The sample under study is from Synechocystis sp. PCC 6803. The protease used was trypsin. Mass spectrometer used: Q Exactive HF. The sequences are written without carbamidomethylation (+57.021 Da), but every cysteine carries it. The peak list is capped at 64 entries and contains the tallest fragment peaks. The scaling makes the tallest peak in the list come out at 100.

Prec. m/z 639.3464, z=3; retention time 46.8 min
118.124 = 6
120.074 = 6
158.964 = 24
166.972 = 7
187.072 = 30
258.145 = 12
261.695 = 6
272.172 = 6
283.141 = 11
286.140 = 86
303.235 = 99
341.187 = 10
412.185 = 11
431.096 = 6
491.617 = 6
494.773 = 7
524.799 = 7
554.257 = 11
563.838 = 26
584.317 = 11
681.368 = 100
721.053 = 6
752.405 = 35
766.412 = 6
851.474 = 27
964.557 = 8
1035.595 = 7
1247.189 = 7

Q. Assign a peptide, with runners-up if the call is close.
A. GEVIPGQEAAIVAPPSQPR
How sure: firm, 99%

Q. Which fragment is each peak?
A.
y_2+	272.172
y_5+	584.317
y_6++	341.187
y_7+	752.405
y_8+	851.474
y_9+	964.557
y_10+	1035.595
b_2+	187.072
b_3+	286.140
a_3+	258.145
int PGQ	283.141
int PGQE	412.185
int PGQEAA	554.257

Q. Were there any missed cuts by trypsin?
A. There are none.

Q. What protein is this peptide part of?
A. Small ribosomal subunit protein uS3 (rpsC, P73314), residues 207 to 225.

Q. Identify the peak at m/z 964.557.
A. At m/z 964.557 the ion is y_9+, which denotes the last 9 residues (IVAPPSQPR), charge 1+.

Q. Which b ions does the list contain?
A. b2 and b3.